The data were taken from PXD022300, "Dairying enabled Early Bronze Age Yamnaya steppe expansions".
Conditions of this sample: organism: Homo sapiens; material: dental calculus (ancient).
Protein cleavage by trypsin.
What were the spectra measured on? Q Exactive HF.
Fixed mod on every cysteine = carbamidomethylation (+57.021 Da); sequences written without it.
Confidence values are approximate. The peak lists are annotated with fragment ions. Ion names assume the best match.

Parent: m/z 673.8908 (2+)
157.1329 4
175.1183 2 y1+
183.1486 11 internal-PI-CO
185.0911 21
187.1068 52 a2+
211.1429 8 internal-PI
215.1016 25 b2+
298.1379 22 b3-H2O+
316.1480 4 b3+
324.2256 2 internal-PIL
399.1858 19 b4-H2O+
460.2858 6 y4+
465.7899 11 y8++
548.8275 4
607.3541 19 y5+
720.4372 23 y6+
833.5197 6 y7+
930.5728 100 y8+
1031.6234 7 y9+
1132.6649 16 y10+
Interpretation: DVTTPILFLTAR (prob. 99%)
Precursor mass error: +4.8 ppm
Share of listed intensity explained: 92%
Cleavages seen: 8 of 11
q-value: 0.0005
Precursor neutral mass: 1345.767 Da